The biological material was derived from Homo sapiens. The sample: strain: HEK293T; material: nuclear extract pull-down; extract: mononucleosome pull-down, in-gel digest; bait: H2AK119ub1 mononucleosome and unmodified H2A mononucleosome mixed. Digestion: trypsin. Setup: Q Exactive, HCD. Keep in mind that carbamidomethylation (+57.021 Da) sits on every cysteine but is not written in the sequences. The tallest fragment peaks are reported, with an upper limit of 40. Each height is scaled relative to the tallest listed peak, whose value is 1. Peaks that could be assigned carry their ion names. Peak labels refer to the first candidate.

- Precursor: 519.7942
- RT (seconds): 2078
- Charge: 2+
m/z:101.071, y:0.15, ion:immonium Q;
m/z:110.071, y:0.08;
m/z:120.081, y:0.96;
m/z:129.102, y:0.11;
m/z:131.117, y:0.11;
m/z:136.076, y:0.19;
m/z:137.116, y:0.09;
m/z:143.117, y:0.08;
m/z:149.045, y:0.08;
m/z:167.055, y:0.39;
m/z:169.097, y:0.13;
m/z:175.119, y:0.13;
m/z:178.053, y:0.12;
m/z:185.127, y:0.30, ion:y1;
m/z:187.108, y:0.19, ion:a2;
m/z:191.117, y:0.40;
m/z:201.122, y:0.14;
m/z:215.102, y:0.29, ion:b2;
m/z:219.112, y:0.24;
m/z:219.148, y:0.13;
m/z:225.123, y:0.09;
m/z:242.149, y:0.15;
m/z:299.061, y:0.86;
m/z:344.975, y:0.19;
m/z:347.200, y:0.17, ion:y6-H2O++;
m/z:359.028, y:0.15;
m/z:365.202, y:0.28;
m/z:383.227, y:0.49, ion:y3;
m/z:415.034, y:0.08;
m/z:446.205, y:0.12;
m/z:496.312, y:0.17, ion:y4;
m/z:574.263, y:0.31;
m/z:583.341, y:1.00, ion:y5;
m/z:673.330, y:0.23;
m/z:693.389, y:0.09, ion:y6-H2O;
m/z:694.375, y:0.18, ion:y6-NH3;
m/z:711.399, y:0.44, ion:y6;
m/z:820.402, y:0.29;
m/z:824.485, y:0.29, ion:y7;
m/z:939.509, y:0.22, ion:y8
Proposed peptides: {"VDLQSLPTR[+10.0083]": "99%"}
Molecular formula: C38[13C]6H77N9[15N]4O15; Calculated mass: 1037.5745 Da; Precursor mass error: -0.6 ppm; Explained intensity: 39%; Organism: Homo sapiens; Order taken from the database: P7-T8